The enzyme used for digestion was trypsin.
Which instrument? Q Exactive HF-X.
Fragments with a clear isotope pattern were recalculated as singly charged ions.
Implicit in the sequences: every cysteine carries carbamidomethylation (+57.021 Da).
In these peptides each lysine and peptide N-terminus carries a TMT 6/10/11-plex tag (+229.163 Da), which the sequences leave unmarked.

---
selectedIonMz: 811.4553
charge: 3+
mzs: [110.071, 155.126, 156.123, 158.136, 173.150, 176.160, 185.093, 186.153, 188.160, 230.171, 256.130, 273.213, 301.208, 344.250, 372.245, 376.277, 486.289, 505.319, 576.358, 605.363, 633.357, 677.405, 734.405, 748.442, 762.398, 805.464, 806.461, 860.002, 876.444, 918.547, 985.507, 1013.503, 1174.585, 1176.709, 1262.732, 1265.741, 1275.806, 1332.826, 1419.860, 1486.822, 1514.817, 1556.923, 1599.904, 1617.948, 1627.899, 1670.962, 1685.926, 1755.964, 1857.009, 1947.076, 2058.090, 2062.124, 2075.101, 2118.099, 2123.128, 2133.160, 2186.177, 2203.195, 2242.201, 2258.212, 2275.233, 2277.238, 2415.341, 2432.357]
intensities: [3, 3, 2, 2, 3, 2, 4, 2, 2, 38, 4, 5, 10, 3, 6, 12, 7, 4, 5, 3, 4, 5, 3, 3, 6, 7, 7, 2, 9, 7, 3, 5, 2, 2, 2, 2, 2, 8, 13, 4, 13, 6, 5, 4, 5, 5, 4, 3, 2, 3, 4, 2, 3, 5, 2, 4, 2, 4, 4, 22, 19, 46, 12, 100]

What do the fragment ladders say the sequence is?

The 3+ precursor at m/z 811.4553 corresponds to a neutral mass of 2431.344 Da.

Here is the y series, read from the C-terminus and starting from water plus a proton (19.018):
y1 376.277: +357.259 = K(+229.16)
y2 505.319: +129.042 = E
y3 576.358: +71.039 = A
y4 677.405: +101.047 = T
y5 748.442: +71.037 = A
y6 805.464: +57.022 = G
y7 918.547: +113.083 = L/I
y8 1275.806: +357.259 = K(+229.16)
y9 1332.826: +57.020 = G
y10 1419.860: +87.034 = S
y11 1556.923: +137.063 = H
y12 1670.962: +114.039 = N
y14 1947.076: +276.114 = tentatively E + F, order unknown
How far from the last y ion to MH+? 485.28 = perhaps Q + Q, after taking off the terminal +229.16

Starting from a proton (1.007), the b series reads from the N-terminus:
b1 301.208: +300.201 = A with the terminal +229.16
b2 372.245: +71.037 = A
b3 486.289: +114.044 = N
b4 633.357: +147.068 = F
b5 762.398: +129.041 = E
b6 876.444: +114.046 = N
b7 1013.503: +137.059 = H
b(n) 1514.817: +501.314 = residues not identified by this step
b(n) 1627.899: +113.082 = L/I
b(n) 1755.964: +128.065 = tentatively Q, or A + G, order unknown
b(n) 1857.009: +101.045 = T
From the last b ion to the whole peptide (MH+, less water): 557.33 = residues not identified by this step

The peptide comes out as AANFENHSGKLGATAEK, calculated mass 2431.343 Da. The mass differences alone cannot distinguish L from I.

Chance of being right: 99%
Labelled peaks:
110.071,imm(H)
230.171,whole tag
273.213,a1
301.208,b1
344.250,a2
372.245,b2
376.277,y1
486.289,b3
505.319,y2
576.358,y3
605.363,a4
633.357,b4
677.405,y4
734.405,a5
748.442,y5
762.398,b5
805.464,y6
876.444,b6
918.547,y7
985.507,a7
1013.503,b7
1275.806,y8
1332.826,y9
1419.860,y10
1486.822,a10
1514.817,b10
1556.923,y11
1599.904,a11
1627.899,b11
1670.962,y12
1755.964,b13
1857.009,b14
1947.076,y14
2432.357,precursor